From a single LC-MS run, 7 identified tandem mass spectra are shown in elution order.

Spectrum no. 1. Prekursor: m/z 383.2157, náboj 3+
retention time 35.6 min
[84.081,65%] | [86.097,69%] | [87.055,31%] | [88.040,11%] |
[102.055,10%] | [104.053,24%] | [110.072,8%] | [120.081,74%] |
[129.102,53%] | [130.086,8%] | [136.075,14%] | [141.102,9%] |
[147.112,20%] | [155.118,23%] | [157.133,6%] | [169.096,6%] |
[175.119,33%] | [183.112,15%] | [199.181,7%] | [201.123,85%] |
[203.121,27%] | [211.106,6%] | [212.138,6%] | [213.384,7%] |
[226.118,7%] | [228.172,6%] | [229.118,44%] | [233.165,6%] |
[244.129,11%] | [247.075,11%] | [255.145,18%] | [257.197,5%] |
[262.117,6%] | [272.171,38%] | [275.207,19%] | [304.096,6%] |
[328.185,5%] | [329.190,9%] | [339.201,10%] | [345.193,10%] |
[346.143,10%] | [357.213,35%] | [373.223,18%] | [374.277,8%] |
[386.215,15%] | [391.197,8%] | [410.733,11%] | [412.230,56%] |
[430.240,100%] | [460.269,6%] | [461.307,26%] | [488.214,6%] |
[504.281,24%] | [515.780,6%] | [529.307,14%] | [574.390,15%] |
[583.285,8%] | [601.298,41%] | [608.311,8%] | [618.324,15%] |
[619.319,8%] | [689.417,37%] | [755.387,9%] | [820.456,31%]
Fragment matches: {"imm(K-17)": 84.081, "imm(L/I)": 86.097, "imm(D)": 88.040, "imm(E)": 102.055, "imm(M)": 104.053, "y1-18": 129.102, "y1-17": 130.086, "y1": 147.112, "a2": 201.123, "b2-18": 211.106, "b2": 229.118, "y2-18": 257.197, "y2": 275.207, "b3": 328.185, "internal-VMD": 346.143, "y3": 374.277, "y7^2": 410.733, "y8^2": 460.269, "y4": 461.307, "y9-18^2": 515.780, "y5": 574.390, "y6": 689.417, "y7": 820.456}
Hits:
  VEVMDISVKK 90%
Matched intensity: 43% | Bond coverage: 8 of 9

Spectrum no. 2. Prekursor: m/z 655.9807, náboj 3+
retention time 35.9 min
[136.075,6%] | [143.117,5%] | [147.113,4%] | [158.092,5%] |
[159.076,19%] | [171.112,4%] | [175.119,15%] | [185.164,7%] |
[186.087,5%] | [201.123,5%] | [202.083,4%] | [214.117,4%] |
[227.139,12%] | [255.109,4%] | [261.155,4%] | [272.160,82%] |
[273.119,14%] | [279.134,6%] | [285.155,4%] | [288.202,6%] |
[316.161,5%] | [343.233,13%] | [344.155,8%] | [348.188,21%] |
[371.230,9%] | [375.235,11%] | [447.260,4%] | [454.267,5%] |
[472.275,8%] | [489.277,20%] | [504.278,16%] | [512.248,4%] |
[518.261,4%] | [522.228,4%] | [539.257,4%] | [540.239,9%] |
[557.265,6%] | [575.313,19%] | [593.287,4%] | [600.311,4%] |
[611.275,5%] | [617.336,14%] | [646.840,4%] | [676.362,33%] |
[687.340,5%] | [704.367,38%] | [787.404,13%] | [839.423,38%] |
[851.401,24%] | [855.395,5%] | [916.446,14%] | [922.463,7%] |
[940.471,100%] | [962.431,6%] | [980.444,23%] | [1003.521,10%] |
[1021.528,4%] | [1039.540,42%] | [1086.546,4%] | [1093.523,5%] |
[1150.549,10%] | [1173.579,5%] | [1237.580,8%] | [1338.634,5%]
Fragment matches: {"y1-17": 158.092, "b2": 159.076, "y1": 175.119, "internal-AGG": 186.087, "internal-GGV": 214.117, "b3-18": 255.109, "b3": 273.119, "internal-AGGV": 285.155, "y2": 288.202, "a4": 316.161, "b4": 344.155, "y3": 375.235, "y4": 489.277, "b7-18": 539.257, "b7-17": 540.239, "b7": 557.265, "y5-17": 600.311, "b8-17": 611.275, "y5": 617.336, "y6-17": 687.340, "y6": 704.367, "y7-64": 787.404, "y7": 851.401, "b11-18": 855.395, "y8-64": 916.446, "y8-18": 962.431, "y8": 980.444, "y10-64": 1086.546, "y9": 1093.523, "y10": 1150.549, "y11-64": 1173.579, "y11": 1237.580, "y12": 1338.634}
Hits:
  ASNAGGVATSGLEM(+15.99)SQNSLR 99%
Matched intensity: 40% | Bond coverage: 16 of 19
Apparently also in the isolation window: TGLVTYTAGVSNK (2+, m/z 655.85): y1 147.113, y2 261.155, b3 272.160, y3 348.188, b4 371.230, b5 472.275, y5 504.278, y6 575.313, y7 676.362, y8 839.423, y9 940.471, y10 1039.540

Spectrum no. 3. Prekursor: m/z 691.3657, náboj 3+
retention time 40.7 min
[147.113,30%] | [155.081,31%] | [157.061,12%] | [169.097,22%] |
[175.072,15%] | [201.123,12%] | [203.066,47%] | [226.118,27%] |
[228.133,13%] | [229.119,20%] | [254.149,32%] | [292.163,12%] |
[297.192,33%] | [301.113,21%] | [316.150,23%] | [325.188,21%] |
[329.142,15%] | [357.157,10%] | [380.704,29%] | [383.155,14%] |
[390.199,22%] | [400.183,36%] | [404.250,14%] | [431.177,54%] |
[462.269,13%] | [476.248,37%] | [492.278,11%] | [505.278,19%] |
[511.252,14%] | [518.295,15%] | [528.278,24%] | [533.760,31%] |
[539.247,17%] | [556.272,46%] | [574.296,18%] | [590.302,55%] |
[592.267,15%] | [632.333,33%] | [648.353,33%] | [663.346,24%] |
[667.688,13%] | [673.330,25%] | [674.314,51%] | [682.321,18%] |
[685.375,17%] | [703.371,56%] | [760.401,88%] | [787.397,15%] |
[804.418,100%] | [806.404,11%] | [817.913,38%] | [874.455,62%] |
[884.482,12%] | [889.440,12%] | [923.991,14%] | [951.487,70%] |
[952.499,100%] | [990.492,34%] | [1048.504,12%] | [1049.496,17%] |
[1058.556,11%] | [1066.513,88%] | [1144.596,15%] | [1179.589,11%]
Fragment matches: {"y1": 147.113, "b2": 169.097, "b3": 226.118, "internal-PGV": 254.149, "a4": 297.192, "b4": 325.188, "internal-PMQ": 357.157, "y7^2": 380.704, "y4": 404.250, "y6": 663.346, "y18^3": 667.688, "y7": 760.401, "y14^2": 817.913, "y15^2": 874.455, "y8": 889.440, "y16^2": 923.991, "y17^2": 952.499, "y9": 990.492}
Hits:
  APGVIYREPVTEPMQSGIK 99%
Matched intensity: 32% | Bond coverage: 11 of 18

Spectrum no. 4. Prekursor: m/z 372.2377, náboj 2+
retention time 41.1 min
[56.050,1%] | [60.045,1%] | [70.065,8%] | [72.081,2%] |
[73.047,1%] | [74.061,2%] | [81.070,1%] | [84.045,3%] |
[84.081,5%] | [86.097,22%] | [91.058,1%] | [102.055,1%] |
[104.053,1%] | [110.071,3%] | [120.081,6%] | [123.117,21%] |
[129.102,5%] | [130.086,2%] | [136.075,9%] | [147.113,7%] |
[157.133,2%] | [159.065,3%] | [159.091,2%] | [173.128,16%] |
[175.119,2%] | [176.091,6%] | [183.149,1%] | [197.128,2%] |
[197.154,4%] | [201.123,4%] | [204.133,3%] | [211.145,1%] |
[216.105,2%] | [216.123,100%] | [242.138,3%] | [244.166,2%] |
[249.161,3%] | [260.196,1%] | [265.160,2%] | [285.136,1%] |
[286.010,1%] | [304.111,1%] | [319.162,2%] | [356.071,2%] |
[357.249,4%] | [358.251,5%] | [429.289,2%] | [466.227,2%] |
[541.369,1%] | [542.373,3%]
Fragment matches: {"imm(P)": 70.065, "a1": 74.061, "imm(K-17)": 84.081, "imm(L/I)": 86.097, "y1-18": 129.102, "y1-17": 130.086, "y1": 147.113, "y2": 244.166, "y3": 357.249, "y5": 541.369}
Hits:
  TTIALPK 98%
Matched intensity: 21% | Bond coverage: 4 of 6

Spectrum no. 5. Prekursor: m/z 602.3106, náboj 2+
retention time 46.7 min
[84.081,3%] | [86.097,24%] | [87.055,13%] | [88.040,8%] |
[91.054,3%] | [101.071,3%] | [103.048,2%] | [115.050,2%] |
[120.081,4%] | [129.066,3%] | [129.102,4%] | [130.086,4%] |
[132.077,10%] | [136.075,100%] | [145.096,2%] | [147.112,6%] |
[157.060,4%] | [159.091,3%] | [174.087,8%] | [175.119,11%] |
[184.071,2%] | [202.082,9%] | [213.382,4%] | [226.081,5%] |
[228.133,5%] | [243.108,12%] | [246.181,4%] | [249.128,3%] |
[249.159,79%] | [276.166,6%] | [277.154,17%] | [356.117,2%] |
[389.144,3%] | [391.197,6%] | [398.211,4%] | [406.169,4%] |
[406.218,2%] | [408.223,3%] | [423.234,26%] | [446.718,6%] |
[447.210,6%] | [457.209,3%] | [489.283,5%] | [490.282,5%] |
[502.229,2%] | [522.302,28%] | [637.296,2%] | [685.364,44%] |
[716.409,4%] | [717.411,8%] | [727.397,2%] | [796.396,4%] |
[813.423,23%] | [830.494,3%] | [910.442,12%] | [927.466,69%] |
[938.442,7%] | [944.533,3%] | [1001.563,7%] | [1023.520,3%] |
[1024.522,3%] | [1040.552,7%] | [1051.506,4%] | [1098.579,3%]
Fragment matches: {"imm(L/I)": 86.097, "imm(N)": 87.055, "imm(Q)": 101.071, "imm(F)": 120.081, "imm(Y)": 136.075, "y1": 175.119, "internal-LN": 228.133, "internal-NQ": 243.108, "a2": 249.159, "y2": 276.166, "b2": 277.154, "b3": 391.197, "y6-18^2": 398.211, "internal-NQY": 406.169, "y3": 423.234, "b4-17": 502.229, "y4": 522.302, "y5": 685.364, "y6-17": 796.396, "y6": 813.423, "b7-18": 910.442, "y7": 927.466, "y8-17": 1023.520, "y8-17 13C": 1024.522, "y8": 1040.552}
Hits:
  YLNQYVFTR 99%
Matched intensity: 75% | Bond coverage: 8 of 8

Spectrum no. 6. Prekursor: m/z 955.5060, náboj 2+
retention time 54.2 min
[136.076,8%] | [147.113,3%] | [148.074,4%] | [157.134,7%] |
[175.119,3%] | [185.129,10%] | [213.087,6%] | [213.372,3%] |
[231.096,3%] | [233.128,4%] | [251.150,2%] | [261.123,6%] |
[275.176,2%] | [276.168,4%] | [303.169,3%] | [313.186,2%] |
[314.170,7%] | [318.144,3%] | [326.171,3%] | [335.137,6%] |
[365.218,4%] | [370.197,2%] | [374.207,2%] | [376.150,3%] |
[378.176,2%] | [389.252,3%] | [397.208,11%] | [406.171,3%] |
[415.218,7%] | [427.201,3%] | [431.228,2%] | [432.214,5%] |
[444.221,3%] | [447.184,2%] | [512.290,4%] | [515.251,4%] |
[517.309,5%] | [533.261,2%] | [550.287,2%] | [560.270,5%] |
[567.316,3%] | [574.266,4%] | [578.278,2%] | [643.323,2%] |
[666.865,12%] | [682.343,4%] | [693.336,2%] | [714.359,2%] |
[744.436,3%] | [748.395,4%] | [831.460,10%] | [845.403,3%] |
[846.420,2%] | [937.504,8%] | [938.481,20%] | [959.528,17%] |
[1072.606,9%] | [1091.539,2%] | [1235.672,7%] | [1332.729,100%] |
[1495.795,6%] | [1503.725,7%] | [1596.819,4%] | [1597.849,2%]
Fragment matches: {"imm(Y)": 136.076, "a2": 157.134, "y1": 175.119, "b2": 185.129, "internal-ET-18": 213.087, "internal-ET": 231.096, "internal-YP-28": 233.128, "internal-YP": 261.123, "y2": 276.168, "b3": 314.170, "internal-PYI": 374.207, "y3": 389.252, "b4-18": 397.208, "b4": 415.218, "y4": 517.309, "a5": 550.287, "b5-18": 560.270, "b5": 578.278, "y11^2": 666.865, "y6": 744.436, "y12^2": 748.395, "y7": 831.460, "y8": 959.528, "y9": 1072.606, "y10": 1235.672, "y11": 1332.729, "y12": 1495.795, "y13": 1596.819}
Hits:
  ALETYPYIQSQVQITR 99%
Matched intensity: 67% | Bond coverage: 13 of 15
Apparently also in the isolation window: YGNAPDAQFVYDASYVK (2+, m/z 954.44): y1 147.113, b3 335.137, b4 406.171, y5 567.316, y6 682.343, y7 845.403, y9 1091.539

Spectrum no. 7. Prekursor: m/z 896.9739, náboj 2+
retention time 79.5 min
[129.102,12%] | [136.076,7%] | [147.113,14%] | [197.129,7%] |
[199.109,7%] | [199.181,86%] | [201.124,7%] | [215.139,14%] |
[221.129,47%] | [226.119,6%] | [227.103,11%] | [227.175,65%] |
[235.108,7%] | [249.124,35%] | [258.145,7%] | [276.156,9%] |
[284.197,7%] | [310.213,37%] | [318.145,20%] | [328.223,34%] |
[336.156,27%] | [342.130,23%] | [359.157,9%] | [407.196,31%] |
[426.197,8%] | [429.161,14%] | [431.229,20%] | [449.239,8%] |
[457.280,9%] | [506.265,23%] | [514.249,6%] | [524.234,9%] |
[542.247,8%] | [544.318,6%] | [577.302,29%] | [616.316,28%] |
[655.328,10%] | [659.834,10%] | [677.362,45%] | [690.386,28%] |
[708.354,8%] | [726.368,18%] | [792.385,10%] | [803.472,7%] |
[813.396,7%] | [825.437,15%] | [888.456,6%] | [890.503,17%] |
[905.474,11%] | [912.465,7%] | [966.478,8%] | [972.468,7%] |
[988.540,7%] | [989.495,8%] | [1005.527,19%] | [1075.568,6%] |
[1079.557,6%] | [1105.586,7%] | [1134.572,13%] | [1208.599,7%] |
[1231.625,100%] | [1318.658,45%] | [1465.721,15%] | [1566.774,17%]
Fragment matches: {"y1-18": 129.102, "y1": 147.113, "internal-IT-18": 197.129, "internal-PE-28": 199.109, "a2": 199.181, "internal-SI": 201.124, "internal-IT": 215.139, "internal-TF-28": 221.129, "internal-PE": 227.103, "b2": 227.175, "internal-FS": 235.108, "internal-TF": 249.124, "y2-18": 258.145, "y2": 276.156, "internal-LAV": 284.197, "b3-18": 310.213, "internal-TFS-18": 318.145, "b3": 328.223, "internal-TFS": 336.156, "internal-PED": 342.130, "y3": 407.196, "internal-SPED": 429.161, "internal-ITFS": 449.239, "b4-18": 457.280, "y4": 506.265, "internal-PEDSI": 542.247, "b5-18": 544.318, "y5": 577.302, "y11^2": 616.316, "internal-PEDSIL": 655.328, "y12^2": 659.834, "y6": 690.386, "y7": 803.472, "prec-17^2": 888.456, "y8": 890.503, "b9-18": 972.468, "y9": 1005.527, "y10": 1134.572, "y11": 1231.625, "y12": 1318.658, "y13": 1465.721, "y14": 1566.774}
Hits:
  LITFSPEDSILAVMEK 99%
Matched intensity: 80% | Bond coverage: 14 of 15

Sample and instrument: Derived from Maribacter sp. MAR_2009_72. Conditions of this sample: strain: MAR_2009_72 (DSM 29384); material: cells; medium: HaHa_100V with 0.3 g/L casamino acids; treatment: galactose; dose: 2 g/L; time: harvest at OD600 0.25. Digestion of the proteins employed trypsin. Instrument and fragmentation method: Q Exactive HF, HCD.